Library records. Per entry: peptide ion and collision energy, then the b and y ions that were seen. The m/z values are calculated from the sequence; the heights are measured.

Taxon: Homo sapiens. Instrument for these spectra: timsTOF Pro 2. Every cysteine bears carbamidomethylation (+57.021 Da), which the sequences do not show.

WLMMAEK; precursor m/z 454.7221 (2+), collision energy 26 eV
300.171	12	b2
347.193	34	y3
431.211	25	b3
478.233	14	y4
609.273	100	y5
722.358	44	y6

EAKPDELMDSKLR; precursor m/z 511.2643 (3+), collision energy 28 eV
208.653	15	y3^2
288.203	15	y2
309.682	13	y5^2
329.182	12	b3
335.656	9	b6^2
375.202	11	y6^2
392.198	11	b7^2
416.298	6	y3
426.235	12	b4
431.744	7	y7^2
496.266	10	y8^2
503.330	32	y4
541.262	8	b5
553.779	10	y9^2
602.306	62	y10^2
618.357	100	y5
622.795	12	b11^2
666.353	11	y11^2
670.304	16	b6
701.872	18	y12^2
749.397	73	y6
783.388	18	b7
862.482	16	y7
914.429	6	b8
991.524	15	y8
1029.456	9	b9
1106.551	14	y9
1203.604	7	y10

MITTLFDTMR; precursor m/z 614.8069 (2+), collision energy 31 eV
245.132	9	b2
306.159	14	y2
346.180	9	b3
407.207	27	y3
447.227	15	b4
522.234	20	y4
560.311	17	b5
669.302	27	y5
782.387	53	y6
883.434	19	y7
984.482	100	y8
1097.566	29	y9

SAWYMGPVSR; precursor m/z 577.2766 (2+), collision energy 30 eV
262.151	8	y2
345.156	24	b3
361.219	3	y3
458.272	19	y4
508.219	17	b4
515.294	40	y5
639.260	6	b5
646.334	100	y6
696.281	4	b6
793.334	3	b7
809.397	49	y7
979.434	3	b9
995.477	13	y8
1066.514	3	y9

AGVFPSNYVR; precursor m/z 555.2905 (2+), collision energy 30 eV
228.134	12	b3
274.187	8	y2
375.203	4	b4
437.251	11	y3
472.255	7	b5
551.294	9	y4
638.326	20	y5
735.378	100	y6
882.447	29	y7
1038.537	6	y9

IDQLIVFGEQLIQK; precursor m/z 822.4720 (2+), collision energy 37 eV
229.118	46	b2
275.171	28	y2
357.177	26	b3
388.255	19	y3
470.261	35	b4
501.340	23	y4
583.345	54	b5
629.398	29	y5
682.413	56	b6
758.441	24	y6
815.462	71	y7
829.482	26	b7
886.503	11	b8
962.531	53	y8
1015.546	19	b9
1061.599	100	y9
1143.604	12	b10
1174.683	23	y10
1256.688	12	b11
1287.767	21	y11
1369.773	19	b12

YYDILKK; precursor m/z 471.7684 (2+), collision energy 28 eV
275.208	25	y2
327.134	11	b2
388.292	35	y3
442.161	31	b3
501.376	20	y4
555.245	15	b4
616.403	100	y5
779.466	65	y6
796.424	6	b6

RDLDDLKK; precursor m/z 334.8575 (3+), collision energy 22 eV
272.135	73	b2
275.208	24	y2
309.676	27	y5^2
385.219	70	b3
388.292	28	y3
428.730	25	b7^2
500.246	62	b4
503.319	56	y4
615.273	100	b5
618.346	19	y5
728.357	23	b6
846.457	12	y7

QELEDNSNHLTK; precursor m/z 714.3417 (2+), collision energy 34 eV
498.303	66	y4
612.346	83	y5
699.378	87	y6
928.448	100	y8
1170.575	87	y10
1180.523	21	b10

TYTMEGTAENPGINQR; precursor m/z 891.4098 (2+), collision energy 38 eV
366.166	48	b3
417.220	79	y3
684.379	98	y6
798.422	54	y7
855.355	20	b8
927.464	46	y8
998.501	20	y9
1156.571	29	y11
1285.613	100	y12

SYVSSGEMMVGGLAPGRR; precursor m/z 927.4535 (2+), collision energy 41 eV
251.103	100	b2
350.171	12	b3
437.203	69	b4
485.294	66	y4
524.235	44	b5
556.331	26	y5
669.415	34	y6
710.299	49	b7
726.437	56	y7
783.458	42	y8
841.340	56	b8
882.527	26	y9
972.380	31	b9
1013.567	37	y10
1071.448	36	b10
1144.608	24	y11
1185.491	26	b12
1369.613	26	b14
1504.736	30	y15

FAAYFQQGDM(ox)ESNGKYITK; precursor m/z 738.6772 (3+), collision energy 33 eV
219.113	16	b2
248.160	14	y2
290.150	23	b3
361.245	10	y3
453.213	24	b4
524.308	6	y4
593.792	29	y10^2
600.282	13	b5
679.816	21	y12^2
709.424	13	y6
728.340	14	b6
743.846	26	y13^2
807.875	80	y14^2
823.467	23	y7
856.399	14	b7
881.409	100	y15^2
910.499	13	y8
962.941	20	y16^2
983.936	5	b17^2
998.459	25	y17^2
1033.978	16	y18^2
1034.459	18	b18^2
1039.542	2	y9
1186.577	14	y10
1358.626	7	y12
1486.684	9	y13

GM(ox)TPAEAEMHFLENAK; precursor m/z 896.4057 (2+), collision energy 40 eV
306.112	100	b3
332.193	73	y3
461.235	36	y4
721.388	75	y6
803.324	26	b8
858.447	63	y7
934.365	23	b9
989.487	27	y8
1189.567	63	y10
1318.610	44	y11
1389.647	46	y12
1587.747	36	y14